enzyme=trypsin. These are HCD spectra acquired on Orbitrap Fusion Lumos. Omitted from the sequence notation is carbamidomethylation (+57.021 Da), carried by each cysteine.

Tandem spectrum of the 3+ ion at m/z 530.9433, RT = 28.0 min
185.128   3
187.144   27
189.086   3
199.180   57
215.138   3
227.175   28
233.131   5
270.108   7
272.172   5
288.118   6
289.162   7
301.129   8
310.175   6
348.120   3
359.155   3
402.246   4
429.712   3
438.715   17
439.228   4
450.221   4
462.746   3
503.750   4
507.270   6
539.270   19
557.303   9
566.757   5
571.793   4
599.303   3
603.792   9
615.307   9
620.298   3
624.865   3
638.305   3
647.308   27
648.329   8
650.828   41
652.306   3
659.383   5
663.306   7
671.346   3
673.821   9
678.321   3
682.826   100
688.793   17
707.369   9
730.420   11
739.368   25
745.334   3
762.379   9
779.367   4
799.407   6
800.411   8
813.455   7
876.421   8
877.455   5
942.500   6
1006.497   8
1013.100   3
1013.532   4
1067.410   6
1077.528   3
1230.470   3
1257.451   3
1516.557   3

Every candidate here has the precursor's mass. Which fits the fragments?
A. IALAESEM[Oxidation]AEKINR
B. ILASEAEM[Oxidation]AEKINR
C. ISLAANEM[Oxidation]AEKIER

B. In terms of matched b and y ions, the counts are 11 for A, 15 for B and 2 for C.

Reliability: 99%
Marked peaks: {"internal-LA": 185.128, "a2": 199.180, "b2": 227.175, "internal-ASE-H2O": 270.108, "internal-ASE": 288.118, "y2": 289.162, "internal-AEM[Oxidation]": 348.120, "internal-ASEA": 359.155, "y3": 402.246, "y7(2+)": 439.228, "y8(2+)": 503.750, "y9-CH4SO(2+)": 507.270, "y9(2+)": 539.270, "y10-CH4SO(2+)": 571.793, "y10(2+)": 603.792, "y11-CH4SO(2+)": 615.307, "y11-H2O(2+)": 638.305, "y11(2+)": 647.308, "y12-CH4SO(2+)": 650.828, "y5": 659.383, "y12-H2O(2+)": 673.821, "y12(2+)": 682.826, "y13-CH4SO(2+)": 707.369, "y6": 730.420, "y13(2+)": 739.368, "y7-CH4SO": 813.455, "y7": 877.455, "y8-CH4SO": 942.500, "y8": 1006.497, "y9-CH4SO": 1013.532, "y9": 1077.528}